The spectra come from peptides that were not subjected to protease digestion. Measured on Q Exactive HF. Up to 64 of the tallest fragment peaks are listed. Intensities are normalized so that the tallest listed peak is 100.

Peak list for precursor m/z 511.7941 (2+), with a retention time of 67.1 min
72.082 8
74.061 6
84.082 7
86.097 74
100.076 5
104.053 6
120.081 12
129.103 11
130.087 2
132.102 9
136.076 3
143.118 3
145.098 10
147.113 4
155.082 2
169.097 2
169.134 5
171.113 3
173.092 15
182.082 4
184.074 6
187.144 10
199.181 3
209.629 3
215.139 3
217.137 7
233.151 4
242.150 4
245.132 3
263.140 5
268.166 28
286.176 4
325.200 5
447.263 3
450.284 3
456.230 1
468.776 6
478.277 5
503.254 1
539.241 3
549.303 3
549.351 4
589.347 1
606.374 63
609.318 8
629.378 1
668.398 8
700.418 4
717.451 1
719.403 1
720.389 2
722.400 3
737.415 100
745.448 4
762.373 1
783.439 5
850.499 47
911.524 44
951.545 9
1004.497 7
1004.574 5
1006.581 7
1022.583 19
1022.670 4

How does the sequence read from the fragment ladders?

The neutral mass of the precursor (m/z 511.7941, 2+) is 1021.574 Da.

With water plus a proton (19.018) as the starting point, the y ladder from the C-terminus reads:
y1 147.113: +128.095 = K
y3 450.284: +303.171 = maybe F + R; order not shown
y4 549.351: +99.067 = V
y5 606.374: +57.023 = G
y6 737.415: +131.041 = M
y7 850.499: +113.084 = L/I
y8 951.545: +101.046 = T
From: last y ion; to: whole peptide (MH+); difference: 71.04 = A

The b-ion series, read from the N-terminus, with a start of 1.007 (one proton):
b2 173.092: +172.085 = maybe A + T; order not shown
b3 286.176: +113.084 = L/I

Sequence with mass gaps: ATLMGV(303.171 Da)K. L is written for L/I.

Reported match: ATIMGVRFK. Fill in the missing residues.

- RF: calculated 303.170, observed 303.171
The peptide's calculated mass is 1021.574 Da.

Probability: 99%
Fragment ions: 147.11 = y1 | 450.28 = y3 | 549.35 = y4 | 606.37 = y5 | 737.42 = y6 | 850.50 = y7 | 951.55 = y8 | 173.09 = b2 | 286.18 = b3 | 129.10 = y1-H2O | 130.09 = y1-NH3 | 589.35 = y5-NH3 | 720.39 = y6-NH3 | 155.08 = b2-H2O | 268.17 = b3-H2O | 456.23 = b5-H2O | 145.10 = a2 | 1022.58 = p | 187.14 = int. TI-CO | 215.14 = int. TI | 217.14 = int. IM-CO | 245.13 = int. IM | 72.08 = immonium V | 74.06 = immonium T | 84.08 = immonium K-NH3 | 86.10 = immonium L/I | 104.05 = immonium M | 120.08 = immonium F